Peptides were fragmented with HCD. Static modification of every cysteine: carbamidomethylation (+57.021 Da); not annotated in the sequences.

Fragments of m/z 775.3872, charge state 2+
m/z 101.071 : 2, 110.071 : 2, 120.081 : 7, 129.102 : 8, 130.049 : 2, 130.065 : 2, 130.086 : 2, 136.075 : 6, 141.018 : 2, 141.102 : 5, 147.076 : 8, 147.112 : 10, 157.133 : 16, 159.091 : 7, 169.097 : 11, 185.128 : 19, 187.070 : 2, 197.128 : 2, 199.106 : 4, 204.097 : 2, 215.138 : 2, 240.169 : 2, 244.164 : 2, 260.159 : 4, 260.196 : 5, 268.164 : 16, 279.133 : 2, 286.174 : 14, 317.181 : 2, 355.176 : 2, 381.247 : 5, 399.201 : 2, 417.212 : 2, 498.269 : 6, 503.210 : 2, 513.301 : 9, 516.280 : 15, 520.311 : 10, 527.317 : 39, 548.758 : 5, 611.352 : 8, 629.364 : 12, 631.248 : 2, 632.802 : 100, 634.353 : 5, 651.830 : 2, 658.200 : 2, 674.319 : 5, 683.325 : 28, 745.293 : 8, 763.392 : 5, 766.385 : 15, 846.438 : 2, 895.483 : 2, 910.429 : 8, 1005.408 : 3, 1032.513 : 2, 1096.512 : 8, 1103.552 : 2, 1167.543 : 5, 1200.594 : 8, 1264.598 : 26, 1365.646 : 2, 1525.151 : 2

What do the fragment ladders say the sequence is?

The precursor m/z of 775.3872 at charge 2+ translates to a neutral mass of 1548.760 Da.

We read the y series from the C-terminus, starting from water plus a proton (19.018):
y1 147.112: +128.094 = K
y2 260.196: +113.084 = L/I
y4 520.311: +260.115 = a mass that would fit L/I + M(+15.99), or P + Y
y5 634.353: +114.042 = N
y6 763.392: +129.039 = E
y7 910.429: +147.037 = M(+15.99)
y8 1096.512: +186.083 = W
y9 1167.543: +71.031 = A
y10 1264.598: +97.055 = P
y11 1365.646: +101.048 = T
Taking the last y ion from MH+ leaves 184.12 = a mass that would fit A + L/I

Start at 1.007 (a proton) and follow the b series from the N-terminus:
b2 185.128: +184.121 = a mass that would fit A + L/I
b3 286.174: +101.046 = T

These singly charged ions give only part of the sequence: [184.121 Da]TPAWM(ox)EN[260.115 Da]LK. Mass does not tell L from I, so L stands for either.

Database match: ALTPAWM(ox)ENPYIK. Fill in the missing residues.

AL weighs 184.121, for the gap of 184.121.
PY weighs 260.116, for the gap of 260.115.
The whole peptide comes to 1548.765 Da, against 1548.760 measured.

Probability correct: 99%
Annotation: y1-H2O = 129.102 | y1-NH3 = 130.086 | immonium Y = 136.075 | int. PA-CO = 141.102 | y1 = 147.112 | a2 = 157.133 | immonium W = 159.091 | int. PA = 169.097 | b2 = 185.128 | int. LT-H2O = 197.128 | int. TP = 199.106 | int. LT = 215.138 | y2 = 260.196 | b3-H2O = 268.164 | b3 = 286.174 | int. PAW = 355.176 | y4 = 520.311 | y8²⁺ = 548.758 | int. PAWM(ox)E = 631.248 | y10²⁺ = 632.802 | y5 = 634.353 | y11-H2O²⁺ = 674.319 | y11²⁺ = 683.325 | int. PAWM(ox)EN = 745.293 | y6 = 763.392 | precursor-H2O²⁺ = 766.385 | y7 = 910.429 | y8-CH4SO = 1032.513 | y8 = 1096.512 | y9-CH4SO = 1103.552 | y9 = 1167.543 | y10-CH4SO = 1200.594 | y10 = 1264.598 | y11 = 1365.646